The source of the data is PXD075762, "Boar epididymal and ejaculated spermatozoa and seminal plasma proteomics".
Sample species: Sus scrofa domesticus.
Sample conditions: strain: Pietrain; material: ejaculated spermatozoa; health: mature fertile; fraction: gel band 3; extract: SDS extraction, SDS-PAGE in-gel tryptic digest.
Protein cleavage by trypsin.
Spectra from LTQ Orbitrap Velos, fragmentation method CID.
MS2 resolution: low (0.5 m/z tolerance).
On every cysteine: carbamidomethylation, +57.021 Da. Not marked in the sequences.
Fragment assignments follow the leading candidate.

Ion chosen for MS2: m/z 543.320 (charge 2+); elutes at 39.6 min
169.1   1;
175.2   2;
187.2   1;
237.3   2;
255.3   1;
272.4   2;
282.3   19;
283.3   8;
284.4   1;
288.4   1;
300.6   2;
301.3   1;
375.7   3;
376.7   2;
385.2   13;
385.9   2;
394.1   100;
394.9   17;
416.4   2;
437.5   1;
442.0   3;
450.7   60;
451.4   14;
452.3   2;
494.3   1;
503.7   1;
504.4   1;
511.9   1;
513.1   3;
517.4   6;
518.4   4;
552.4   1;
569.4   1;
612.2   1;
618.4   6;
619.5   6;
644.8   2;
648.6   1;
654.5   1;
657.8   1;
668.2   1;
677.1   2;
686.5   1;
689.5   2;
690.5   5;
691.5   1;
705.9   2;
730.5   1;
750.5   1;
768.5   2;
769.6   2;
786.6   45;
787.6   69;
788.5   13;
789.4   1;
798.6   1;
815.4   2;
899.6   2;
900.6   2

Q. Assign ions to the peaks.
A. a3 at 272.4, b3-H2O at 282.3, y7-H2O^2 or y7-NH3^2 at 385.2, y7^2 at 394.1, y8^2 at 450.7, b5-NH3 at 451.4, b5-NH3 iso1 at 452.3, y4 at 517.4, y5 at 618.4, y6 at 689.5, y7-NH3 at 769.6, y7 at 786.6

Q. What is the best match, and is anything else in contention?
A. VSLPATTQIR
Estimated probability: 99%

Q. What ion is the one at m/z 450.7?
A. Assignment for m/z 450.7: y8^2, i.e. the last 8 residues (LPATTQIR), charge 2+.

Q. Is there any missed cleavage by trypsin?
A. The peptide contains none.